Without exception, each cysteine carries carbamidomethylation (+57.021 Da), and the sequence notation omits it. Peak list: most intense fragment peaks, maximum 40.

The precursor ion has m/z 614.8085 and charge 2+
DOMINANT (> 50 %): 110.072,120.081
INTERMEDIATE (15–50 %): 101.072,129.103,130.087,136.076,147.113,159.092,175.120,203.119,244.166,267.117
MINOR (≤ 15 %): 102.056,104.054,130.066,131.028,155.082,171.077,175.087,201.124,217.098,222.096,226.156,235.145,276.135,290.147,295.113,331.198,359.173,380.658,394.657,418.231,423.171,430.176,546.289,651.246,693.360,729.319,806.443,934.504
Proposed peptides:
1. M[+15.9949]FQLFQSSPK 0.99
Elemental formula: C56H85N13O16S
Calculated monoisotopic mass: 1227.5958 Da
Matched intensity: 50%
Bond coverage: 8 of 9
From protein: Transferrin (TF, F6PKE1)
Residues: 595-604
Order taken from the database: M1-F2
Fragment annotation: 101.072: imm(Q), 104.054: imm(M), 120.081: imm(F), 129.103: y1-H2O, 130.087: y1-NH3, 147.113: y1, 226.156: y2-H2O, 244.166: y2, 267.117: a2, 295.113: b2, 331.198: y3, 359.173: b3-CH4SO, 418.231: y4, 423.171: b3, 546.289: y5, 693.360: y6, 806.443: y7, 934.504: y8

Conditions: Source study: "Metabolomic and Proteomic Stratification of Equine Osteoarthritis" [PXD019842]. The sample analysed here came from Equus caballus. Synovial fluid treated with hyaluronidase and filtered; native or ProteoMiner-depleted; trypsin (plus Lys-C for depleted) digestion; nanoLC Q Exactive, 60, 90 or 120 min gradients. Experimental condition: material: synovial fluid; extract: native (no depletion). Protein digestion was performed with trypsin. Instrument | Q Exactive.